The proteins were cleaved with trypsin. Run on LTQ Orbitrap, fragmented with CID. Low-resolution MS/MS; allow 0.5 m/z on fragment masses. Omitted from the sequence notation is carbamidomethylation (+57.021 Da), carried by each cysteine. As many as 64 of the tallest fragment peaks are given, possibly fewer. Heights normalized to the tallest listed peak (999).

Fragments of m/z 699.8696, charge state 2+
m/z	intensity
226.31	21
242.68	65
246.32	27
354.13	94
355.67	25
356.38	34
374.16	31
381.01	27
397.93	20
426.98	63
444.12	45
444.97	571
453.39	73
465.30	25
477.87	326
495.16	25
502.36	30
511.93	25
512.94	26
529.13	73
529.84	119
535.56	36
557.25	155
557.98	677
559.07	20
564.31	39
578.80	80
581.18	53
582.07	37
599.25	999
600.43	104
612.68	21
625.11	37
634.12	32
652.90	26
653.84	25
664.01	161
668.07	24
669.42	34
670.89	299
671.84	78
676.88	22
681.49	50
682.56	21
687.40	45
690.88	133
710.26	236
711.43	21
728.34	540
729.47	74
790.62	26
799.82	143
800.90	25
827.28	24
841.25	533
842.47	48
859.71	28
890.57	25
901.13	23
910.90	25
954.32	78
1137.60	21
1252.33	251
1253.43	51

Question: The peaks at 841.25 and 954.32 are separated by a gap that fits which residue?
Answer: Spacing 113.07 -> leucine or isoleucine (L/I), residue mass 113.08.

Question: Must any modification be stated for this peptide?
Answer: Affirmative: cyclisation to pyroglutamate on the N-terminus.

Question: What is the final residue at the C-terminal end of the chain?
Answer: Lysine [K].

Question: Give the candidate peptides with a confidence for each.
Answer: [-17.0265]-QMSDLLEPQKVK
Estimated confidence: 99%

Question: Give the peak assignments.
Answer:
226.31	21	n/a
242.68	65	n/a
246.32	27	n/a
354.13	94	n/a
355.67	25	n/a
356.38	34	n/a
374.16	31	y3
381.01	27	n/a
397.93	20	n/a
426.98	63	b4-H2O
444.12	45	n/a
444.97	571	b4
453.39	73	n/a
465.30	25	n/a
477.87	326	y8^2
495.16	25	n/a
502.36	30	n/a
511.93	25	n/a
512.94	26	n/a
529.13	73	n/a
529.84	119	a5
535.56	36	n/a
557.25	155	n/a
557.98	677	b5
559.07	20	b5 13C
564.31	39	n/a
578.80	80	y10^2
581.18	53	y5-H2O
582.07	37	n/a
599.25	999	y5
600.43	104	y5 13C
612.68	21	n/a
625.11	37	n/a
634.12	32	n/a
652.90	26	n/a
653.84	25	n/a
664.01	161	n/a
668.07	24	n/a
669.42	34	n/a
670.89	299	b6
671.84	78	b6 13C
676.88	22	n/a
681.49	50	n/a
682.56	21	n/a
687.40	45	n/a
690.88	133	prec-H2O^2
710.26	236	y6-H2O
711.43	21	y6-H2O 13C
728.34	540	y6
729.47	74	y6 13C
790.62	26	n/a
799.82	143	n/a
800.90	25	n/a
827.28	24	n/a
841.25	533	y7
842.47	48	n/a
859.71	28	n/a
890.57	25	n/a
901.13	23	n/a
910.90	25	n/a
954.32	78	y8
1137.60	21	n/a
1252.33	251	b11
1253.43	51	b11 13C

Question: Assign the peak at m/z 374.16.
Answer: The annotation at m/z 374.16 is y3, which stands for the last 3 residues (KVK), charge 1+.

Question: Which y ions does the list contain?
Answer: y3, y5, y6, y7, y8 and y10.